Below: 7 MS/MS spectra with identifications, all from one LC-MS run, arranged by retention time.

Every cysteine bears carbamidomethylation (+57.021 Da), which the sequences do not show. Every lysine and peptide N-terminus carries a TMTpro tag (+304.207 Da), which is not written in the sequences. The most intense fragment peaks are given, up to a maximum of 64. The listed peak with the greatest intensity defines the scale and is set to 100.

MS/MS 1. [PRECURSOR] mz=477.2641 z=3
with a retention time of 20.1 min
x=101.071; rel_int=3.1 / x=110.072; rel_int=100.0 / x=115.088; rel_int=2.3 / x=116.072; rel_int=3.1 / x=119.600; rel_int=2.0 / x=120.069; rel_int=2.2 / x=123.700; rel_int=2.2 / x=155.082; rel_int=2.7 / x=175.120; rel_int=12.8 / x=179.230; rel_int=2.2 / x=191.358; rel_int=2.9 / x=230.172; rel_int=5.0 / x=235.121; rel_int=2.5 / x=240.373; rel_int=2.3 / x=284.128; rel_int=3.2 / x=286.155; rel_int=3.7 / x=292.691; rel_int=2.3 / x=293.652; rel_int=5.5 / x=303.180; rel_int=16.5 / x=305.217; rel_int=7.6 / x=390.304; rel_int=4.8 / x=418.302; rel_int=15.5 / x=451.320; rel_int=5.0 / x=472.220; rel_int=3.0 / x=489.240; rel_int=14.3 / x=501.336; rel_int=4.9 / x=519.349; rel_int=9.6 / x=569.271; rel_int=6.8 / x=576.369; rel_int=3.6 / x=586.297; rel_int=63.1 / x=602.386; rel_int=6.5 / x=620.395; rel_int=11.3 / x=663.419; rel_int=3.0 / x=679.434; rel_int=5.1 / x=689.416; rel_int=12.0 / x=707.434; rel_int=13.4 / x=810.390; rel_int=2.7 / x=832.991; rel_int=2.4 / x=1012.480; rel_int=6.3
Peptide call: LTTSHPGEQR
Conf.: 0.99
Runners-up: none in contention
Modified residues: only the fixed ones; Mass error: +4.1 ppm; Bond coverage: 8 of 9; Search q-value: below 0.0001; Stretches of unproven order: G7-E8
Fragment annotation:
y1	175.120
y2	303.180
y4	489.240
y5	586.297
y5++	293.652
y7	810.390
y9	1012.480
b1	418.302
b2	519.349
b3	620.395
b4	707.434
y2-NH3	286.155
y4-NH3	472.220
y5-NH3	569.271
b2-H2O	501.336
b3-H2O	602.386
b4-H2O	689.416
a1	390.304
a4	679.434
internal PG	155.082
internal HP	235.121
internal PGE	284.128
immonium Q	101.071
immonium H	110.072
tag ion	305.217

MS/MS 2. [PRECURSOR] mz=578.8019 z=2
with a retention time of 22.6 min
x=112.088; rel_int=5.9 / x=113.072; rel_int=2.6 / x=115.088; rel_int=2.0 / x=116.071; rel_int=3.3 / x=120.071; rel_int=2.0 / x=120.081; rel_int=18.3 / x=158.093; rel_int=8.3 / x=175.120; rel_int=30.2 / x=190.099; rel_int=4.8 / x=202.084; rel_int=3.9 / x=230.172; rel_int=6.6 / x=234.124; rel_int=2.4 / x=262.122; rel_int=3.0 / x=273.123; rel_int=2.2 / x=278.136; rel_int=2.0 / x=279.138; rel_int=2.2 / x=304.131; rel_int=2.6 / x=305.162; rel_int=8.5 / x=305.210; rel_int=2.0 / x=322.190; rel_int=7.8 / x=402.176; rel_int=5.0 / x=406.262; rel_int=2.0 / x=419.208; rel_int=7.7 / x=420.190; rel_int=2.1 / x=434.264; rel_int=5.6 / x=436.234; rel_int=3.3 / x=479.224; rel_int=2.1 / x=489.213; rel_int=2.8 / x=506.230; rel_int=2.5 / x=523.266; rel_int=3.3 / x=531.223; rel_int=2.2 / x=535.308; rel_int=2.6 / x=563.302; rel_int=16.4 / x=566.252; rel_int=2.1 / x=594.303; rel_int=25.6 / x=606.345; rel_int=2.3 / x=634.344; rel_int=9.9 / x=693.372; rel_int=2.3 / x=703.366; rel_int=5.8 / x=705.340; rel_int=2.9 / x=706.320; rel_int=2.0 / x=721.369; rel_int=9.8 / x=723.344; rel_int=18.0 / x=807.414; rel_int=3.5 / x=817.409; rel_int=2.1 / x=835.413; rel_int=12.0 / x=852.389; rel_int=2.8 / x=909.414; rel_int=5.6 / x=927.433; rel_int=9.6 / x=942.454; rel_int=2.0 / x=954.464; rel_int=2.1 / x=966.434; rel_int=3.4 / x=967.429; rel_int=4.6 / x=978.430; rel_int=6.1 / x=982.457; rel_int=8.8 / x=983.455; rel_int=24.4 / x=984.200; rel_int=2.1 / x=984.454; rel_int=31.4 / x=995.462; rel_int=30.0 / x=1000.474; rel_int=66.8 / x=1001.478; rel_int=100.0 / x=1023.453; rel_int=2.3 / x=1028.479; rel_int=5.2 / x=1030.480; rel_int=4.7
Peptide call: EEASNFR
Conf.: 0.99
Runners-up: none in contention
Modified residues: only the fixed ones; Mass error: +4.1 ppm; Bond coverage: 6 of 6; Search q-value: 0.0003; Stretches of unproven order: none
Fragment annotation:
y1	175.120
y2	322.190
y3	436.234
y4	523.266
y5	594.303
y6	723.344
b1	434.264
b2	563.302
b3	634.344
b4	721.369
b5	835.413
y1-NH3	158.093
y2-NH3	305.162
y3-NH3	419.208
y4-NH3	506.230
y6-H2O	705.340
y6-NH3	706.320
b4-H2O	703.366
b5-H2O	817.409
a1	406.262
a2	535.308
a3	606.345
internal ASN	273.123
internal ASNF	420.190
immonium R-NH3	112.088
immonium F	120.081

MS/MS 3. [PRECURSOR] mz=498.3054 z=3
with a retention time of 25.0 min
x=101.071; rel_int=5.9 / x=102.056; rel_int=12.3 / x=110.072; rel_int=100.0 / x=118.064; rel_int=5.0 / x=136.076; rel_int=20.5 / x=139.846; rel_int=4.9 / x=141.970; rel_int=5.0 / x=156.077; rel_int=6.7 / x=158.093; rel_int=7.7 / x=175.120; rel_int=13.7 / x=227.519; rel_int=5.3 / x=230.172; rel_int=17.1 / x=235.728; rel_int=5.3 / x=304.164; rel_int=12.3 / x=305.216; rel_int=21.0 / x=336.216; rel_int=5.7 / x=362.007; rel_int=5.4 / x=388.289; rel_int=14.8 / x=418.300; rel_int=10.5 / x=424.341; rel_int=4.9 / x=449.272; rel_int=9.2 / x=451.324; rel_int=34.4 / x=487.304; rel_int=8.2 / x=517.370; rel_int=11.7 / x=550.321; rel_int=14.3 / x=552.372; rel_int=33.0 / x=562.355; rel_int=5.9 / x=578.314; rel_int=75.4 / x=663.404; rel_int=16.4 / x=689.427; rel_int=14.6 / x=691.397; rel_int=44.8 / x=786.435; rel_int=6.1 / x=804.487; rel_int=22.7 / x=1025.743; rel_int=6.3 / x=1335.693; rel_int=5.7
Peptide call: SGEILHTK
Conf.: 0.99
Runners-up: none in contention
Modified residues: only the fixed ones; Mass error: +2.5 ppm; Bond coverage: 6 of 7; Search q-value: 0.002; Stretches of unproven order: S1-G2
Fragment annotation:
y1	451.324
y2	552.372
y3	689.427
b2	449.272
b3	578.314
b4	691.397
b5	804.487
y3-H2O++	336.216
a3	550.321
a4	663.404
immonium E	102.056
immonium H	110.072
tag ion	305.216

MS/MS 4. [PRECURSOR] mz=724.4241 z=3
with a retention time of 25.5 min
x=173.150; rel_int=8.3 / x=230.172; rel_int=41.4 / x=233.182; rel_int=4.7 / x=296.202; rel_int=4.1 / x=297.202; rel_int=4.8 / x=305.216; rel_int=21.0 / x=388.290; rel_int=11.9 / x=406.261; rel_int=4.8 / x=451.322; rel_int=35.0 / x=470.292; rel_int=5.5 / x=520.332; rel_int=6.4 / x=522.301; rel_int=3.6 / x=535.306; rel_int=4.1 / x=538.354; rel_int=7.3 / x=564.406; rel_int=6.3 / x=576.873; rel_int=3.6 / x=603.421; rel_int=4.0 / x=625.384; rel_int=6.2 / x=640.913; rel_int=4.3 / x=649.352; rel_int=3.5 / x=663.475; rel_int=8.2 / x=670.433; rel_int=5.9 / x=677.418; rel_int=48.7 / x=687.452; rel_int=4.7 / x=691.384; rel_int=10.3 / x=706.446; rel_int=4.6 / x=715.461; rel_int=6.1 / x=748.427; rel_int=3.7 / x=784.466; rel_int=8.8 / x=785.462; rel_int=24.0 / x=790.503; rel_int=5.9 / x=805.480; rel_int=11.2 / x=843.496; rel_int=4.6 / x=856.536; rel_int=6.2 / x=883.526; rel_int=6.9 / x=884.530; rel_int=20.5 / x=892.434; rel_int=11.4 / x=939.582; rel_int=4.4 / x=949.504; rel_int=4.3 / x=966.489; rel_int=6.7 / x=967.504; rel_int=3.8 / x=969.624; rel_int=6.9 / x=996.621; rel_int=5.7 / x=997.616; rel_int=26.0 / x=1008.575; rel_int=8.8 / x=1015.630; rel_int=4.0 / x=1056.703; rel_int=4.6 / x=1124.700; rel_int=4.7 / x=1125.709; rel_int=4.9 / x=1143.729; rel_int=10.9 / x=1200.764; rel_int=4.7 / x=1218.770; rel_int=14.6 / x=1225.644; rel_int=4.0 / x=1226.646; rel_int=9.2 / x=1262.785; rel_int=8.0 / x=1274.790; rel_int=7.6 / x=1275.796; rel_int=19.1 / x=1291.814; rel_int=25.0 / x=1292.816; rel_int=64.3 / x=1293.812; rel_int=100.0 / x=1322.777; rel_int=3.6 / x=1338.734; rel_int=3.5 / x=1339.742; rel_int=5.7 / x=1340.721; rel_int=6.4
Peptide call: TENQDGKIPEK
Conf.: 0.99
Runners-up: none in contention
Modified residues: only the fixed ones; Mass error: +4.1 ppm; Bond coverage: 7 of 10; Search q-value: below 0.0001; Stretches of unproven order: Q4-D5, G6-K7, P9-E10
Fragment annotation:
y1	451.322
y3	677.418
y4	790.503
b1	406.261
b2	535.306
b3	649.352
b5	892.434
b7++	691.384
tag ion	305.216

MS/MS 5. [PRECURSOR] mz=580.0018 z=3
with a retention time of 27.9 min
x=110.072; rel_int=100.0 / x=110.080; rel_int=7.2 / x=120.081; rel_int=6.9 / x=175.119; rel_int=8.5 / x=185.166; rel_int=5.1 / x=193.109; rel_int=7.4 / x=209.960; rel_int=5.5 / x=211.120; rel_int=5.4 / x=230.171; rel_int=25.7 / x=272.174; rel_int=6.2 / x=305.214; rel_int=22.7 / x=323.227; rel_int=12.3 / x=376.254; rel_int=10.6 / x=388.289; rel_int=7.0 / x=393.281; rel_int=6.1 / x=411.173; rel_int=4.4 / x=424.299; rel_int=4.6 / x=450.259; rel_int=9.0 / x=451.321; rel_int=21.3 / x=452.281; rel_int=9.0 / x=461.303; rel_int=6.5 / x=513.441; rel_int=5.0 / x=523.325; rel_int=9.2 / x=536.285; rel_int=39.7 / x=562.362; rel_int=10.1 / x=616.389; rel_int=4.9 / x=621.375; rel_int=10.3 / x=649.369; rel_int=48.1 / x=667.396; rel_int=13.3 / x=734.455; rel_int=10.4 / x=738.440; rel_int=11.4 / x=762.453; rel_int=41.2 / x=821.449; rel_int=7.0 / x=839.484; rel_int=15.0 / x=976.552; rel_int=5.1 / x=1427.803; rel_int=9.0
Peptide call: ACLIHTASEK
Conf.: 0.99
Runners-up: none in contention
Modified residues: only the fixed ones; Mass error: +5.5 ppm; Bond coverage: 8 of 9; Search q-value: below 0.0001; Stretches of unproven order: S8-E9
Fragment annotation:
y1	451.321
y3	667.396
y4	738.440
y5	839.484
b1	376.254
b2	536.285
b3	649.369
b4	762.453
b5++	450.259
a3	621.375
a4	734.455
immonium H	110.072
tag ion	305.214

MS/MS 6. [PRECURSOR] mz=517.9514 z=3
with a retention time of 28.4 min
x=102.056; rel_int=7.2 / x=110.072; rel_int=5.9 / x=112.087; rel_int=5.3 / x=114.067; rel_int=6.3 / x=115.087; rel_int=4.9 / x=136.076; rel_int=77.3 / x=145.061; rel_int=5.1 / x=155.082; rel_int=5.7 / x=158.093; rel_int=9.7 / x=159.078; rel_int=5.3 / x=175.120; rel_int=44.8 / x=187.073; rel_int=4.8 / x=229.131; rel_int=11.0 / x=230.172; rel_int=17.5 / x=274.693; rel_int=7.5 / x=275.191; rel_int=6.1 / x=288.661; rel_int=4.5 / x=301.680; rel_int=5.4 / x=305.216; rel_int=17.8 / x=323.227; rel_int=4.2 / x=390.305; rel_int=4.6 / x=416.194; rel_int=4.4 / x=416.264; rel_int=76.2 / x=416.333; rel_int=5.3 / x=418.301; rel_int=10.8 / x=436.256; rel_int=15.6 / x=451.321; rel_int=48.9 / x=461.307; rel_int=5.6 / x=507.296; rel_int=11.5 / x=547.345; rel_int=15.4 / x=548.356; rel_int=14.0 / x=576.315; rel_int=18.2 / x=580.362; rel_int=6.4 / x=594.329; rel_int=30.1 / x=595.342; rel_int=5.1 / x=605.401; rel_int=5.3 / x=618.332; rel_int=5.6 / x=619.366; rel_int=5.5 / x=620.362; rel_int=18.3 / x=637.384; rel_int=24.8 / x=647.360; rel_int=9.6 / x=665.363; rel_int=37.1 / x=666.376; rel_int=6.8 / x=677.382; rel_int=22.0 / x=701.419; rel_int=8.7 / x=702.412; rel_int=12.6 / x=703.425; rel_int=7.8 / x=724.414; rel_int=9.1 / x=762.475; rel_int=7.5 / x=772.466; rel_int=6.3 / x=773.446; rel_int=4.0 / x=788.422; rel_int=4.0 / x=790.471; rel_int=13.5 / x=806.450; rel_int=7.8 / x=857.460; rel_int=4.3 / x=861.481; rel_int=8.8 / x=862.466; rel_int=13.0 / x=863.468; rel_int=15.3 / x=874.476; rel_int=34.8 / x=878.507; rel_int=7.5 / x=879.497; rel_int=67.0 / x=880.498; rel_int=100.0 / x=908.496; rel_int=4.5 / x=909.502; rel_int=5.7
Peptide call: MASAYSGEK
Conf.: 0.99
Runners-up: none in contention
Modified residues: only the fixed ones; Mass error: +4.1 ppm; Bond coverage: 8 of 8; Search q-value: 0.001; Stretches of unproven order: none
Fragment annotation:
y1	451.321
y2	580.362
y3	637.384
y4	724.414
b1	436.256
b2	507.296
b3	594.329
b4	665.363
y3-H2O	619.366
y3-NH3	620.362
b3-H2O	576.315
b4-H2O	647.360
immonium E	102.056
immonium Y	136.076
tag ion	305.216

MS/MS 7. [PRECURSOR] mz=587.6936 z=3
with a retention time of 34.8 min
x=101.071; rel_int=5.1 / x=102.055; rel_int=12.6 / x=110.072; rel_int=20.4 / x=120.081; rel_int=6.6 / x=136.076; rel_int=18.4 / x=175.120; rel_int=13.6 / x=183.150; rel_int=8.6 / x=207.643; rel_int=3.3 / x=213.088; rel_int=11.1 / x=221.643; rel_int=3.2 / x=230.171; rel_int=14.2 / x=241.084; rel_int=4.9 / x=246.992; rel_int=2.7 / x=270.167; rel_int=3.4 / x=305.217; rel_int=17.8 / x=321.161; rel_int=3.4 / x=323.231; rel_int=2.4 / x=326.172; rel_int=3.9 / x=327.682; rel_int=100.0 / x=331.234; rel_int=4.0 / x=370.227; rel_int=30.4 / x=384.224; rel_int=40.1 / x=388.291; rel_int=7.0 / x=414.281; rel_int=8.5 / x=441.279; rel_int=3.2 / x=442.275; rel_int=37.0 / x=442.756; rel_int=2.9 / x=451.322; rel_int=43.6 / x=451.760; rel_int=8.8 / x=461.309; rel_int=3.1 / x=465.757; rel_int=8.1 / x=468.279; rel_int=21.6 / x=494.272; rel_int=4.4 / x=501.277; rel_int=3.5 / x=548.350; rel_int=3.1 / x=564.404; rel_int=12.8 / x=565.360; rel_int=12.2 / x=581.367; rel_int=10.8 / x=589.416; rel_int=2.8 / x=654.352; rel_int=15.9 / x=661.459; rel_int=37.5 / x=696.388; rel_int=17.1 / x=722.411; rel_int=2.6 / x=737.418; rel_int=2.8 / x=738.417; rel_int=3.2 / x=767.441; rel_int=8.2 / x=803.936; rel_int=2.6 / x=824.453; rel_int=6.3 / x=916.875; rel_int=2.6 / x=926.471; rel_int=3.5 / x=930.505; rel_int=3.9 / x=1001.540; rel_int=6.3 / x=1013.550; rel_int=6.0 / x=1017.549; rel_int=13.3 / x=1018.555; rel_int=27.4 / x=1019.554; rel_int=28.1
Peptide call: HPDIYAVPIK
Conf.: 0.99
Runners-up: none in contention
Modified residues: only the fixed ones; Mass error: +6.1 ppm; Bond coverage: 9 of 9; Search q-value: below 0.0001; Stretches of unproven order: none
Fragment annotation:
y1	451.322
y2	564.404
y3	661.459
y3++	331.234
b1	442.275
b1++	221.643
b2++	270.167
b3	654.352
b3++	327.682
b4	767.441
b4++	384.224
b5	930.505
b5++	465.757
b6	1001.540
b6++	501.277
a1	414.281
internal PD	213.088
internal PDI	326.172
immonium H	110.072
immonium Y	136.076
tag ion	305.217

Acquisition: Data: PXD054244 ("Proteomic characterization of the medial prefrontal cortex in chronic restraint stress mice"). The biological source of the sample is Mus musculus. Conditions of this sample: material: medial prefrontal cortex. Protease for the digest: trypsin. MS used: Orbitrap Fusion Lumos.